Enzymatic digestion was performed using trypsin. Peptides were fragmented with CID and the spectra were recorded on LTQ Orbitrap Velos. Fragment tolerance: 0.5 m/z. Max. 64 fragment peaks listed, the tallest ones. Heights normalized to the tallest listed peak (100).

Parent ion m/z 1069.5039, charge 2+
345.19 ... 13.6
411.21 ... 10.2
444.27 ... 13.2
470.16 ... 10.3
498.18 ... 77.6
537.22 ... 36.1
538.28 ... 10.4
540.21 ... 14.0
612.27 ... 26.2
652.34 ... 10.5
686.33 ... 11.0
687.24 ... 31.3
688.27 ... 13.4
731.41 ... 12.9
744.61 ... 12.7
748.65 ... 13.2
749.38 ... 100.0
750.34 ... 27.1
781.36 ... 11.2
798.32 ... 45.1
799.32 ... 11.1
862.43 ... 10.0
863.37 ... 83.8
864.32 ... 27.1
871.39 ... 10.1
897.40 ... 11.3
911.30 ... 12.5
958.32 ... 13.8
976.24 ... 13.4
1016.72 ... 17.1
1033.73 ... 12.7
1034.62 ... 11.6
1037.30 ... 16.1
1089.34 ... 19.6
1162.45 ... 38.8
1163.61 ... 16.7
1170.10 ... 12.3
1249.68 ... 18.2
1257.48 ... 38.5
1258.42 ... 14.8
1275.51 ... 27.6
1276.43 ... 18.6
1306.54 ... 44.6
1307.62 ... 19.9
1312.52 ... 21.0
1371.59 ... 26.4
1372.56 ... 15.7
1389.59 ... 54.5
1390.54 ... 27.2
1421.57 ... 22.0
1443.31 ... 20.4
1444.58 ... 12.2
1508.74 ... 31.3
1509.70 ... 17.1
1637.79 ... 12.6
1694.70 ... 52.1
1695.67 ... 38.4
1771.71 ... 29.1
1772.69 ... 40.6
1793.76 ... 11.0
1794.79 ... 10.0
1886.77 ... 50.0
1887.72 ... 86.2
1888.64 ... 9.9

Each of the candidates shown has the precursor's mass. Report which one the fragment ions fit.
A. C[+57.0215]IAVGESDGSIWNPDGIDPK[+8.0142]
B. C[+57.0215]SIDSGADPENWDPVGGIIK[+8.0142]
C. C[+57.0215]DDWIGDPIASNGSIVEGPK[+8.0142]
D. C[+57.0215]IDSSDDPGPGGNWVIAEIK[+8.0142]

Chosen: A (C[+57.0215]IAVGESDGSIWNPDGIDPK[+8.0142]).

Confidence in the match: almost certain
Marked peaks:
- 537.22: y5
- 652.34: y6
- 749.38: y7
- 863.37: y8
- 1162.45: y10
- 1249.68: y11
- 1306.54: y12
- 1421.57: y13
- 1508.74: y14
- 1637.79: y15
- 1694.70: y16
- 1793.76: y17
- 897.40: y17(2+)
- 345.19: b3
- 444.27: b4
- 976.24: b10
- 1089.34: b11
- 1275.51: b12
- 1389.59: b13
- 1771.71: b17
- 1886.77: b18
- 731.41: y7-H2O
- 612.27: b6-H2O
- 871.39: b9-H2O
- 958.32: b10-H2O
- 1257.48: b12-H2O
- 1371.59: b13-H2O
- 538.28: y5 isotope
- 750.34: y7 isotope
- 864.32: y8 isotope
- 1163.61: y10 isotope
- 1258.42: b12-H2O isotope
- 1276.43: b12 isotope
- 1307.62: y12 isotope
- 1390.54: b13 isotope
- 1509.70: y14 isotope
- 1695.67: y16 isotope
- 1794.79: y17 isotope